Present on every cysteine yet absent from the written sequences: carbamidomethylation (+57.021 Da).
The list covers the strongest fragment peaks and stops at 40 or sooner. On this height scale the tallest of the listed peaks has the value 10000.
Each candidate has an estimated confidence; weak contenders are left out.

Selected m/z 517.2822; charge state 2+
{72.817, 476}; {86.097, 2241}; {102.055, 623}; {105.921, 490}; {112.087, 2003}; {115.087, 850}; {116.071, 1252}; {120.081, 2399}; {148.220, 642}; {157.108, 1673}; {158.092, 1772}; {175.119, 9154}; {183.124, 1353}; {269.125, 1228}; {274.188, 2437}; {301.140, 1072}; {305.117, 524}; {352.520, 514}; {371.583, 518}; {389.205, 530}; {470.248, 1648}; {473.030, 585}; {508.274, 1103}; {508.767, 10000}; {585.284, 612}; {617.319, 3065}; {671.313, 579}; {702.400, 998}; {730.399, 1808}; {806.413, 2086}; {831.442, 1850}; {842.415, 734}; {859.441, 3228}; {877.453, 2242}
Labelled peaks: y1 +R (175.119); y6 (806.413); y7 +A (877.453); b4 (470.248); b5 +F (617.319); b6 +L (730.399); b7 +E (859.441); y1-H2O (157.108); y1-NH3 (158.092); b7-NH3 (842.415); a6 (702.400); a7 (831.442); precursor-H2O²⁺ (508.274); precursor-NH3²⁺ (508.767); immonium L/I (86.097); immonium E (102.055); immonium R-NH3 (112.087); immonium F (120.081)
Sequence: RANQFLER
Conf.: firm, 99%
Formula: C44H72N16O13
Calculated mass: 1032.5465 Da
Share of listed intensity explained: 78%
Bonds covered: 6 of 7
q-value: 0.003
Measured neutral mass: 1032.550 Da
Order not fixed by the main ion series: N3-Q4

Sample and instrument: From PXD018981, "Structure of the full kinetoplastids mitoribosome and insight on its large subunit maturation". The study covers Leishmania tarentolae and Trypanosoma cruzi cruzi. The proteins were cleaved with trypsin. Acquisition was done on Q Exactive.